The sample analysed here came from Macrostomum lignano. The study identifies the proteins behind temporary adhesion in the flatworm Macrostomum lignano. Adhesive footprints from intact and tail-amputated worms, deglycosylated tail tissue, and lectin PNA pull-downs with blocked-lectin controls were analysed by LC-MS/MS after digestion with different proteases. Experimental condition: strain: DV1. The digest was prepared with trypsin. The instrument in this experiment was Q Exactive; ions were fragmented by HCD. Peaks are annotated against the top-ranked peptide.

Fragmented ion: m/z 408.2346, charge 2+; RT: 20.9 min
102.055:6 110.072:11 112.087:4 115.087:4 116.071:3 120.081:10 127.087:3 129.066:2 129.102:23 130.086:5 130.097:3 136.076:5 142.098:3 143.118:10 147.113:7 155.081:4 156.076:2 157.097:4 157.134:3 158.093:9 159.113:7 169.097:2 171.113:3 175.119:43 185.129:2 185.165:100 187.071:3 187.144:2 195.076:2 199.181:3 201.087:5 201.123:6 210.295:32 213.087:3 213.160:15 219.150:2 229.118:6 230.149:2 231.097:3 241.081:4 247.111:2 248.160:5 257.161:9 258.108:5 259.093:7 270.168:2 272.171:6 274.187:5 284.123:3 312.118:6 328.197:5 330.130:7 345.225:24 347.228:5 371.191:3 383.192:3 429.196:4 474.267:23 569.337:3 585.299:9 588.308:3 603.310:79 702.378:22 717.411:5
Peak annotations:
102.055  immonium E
112.087  immonium R-NH3
143.118  AV-CO internal
158.093  y(1)-NH3
171.113  AV internal
175.119  y(1)
185.165  a(2)
201.087  EA internal
201.123  VE-CO internal
213.160  b(2)
229.118  VE internal
231.097  EE-CO internal
241.081  EE-H2O internal
257.161  y(2)-NH3
259.093  EE internal
274.187  y(2)
312.118  EEA-H2O internal
328.197  y(3)-NH3
330.130  EEA internal
345.225  y(3)
429.196  VEEA internal
474.267  y(4)
585.299  y(5)-H2O
603.310  y(5)
702.378  y(6)
Top candidate: LVEEAVR (99%)
Modified residues: none
Theoretical neutral mass: 814.4549 Da
Bonds covered: 6 of 6
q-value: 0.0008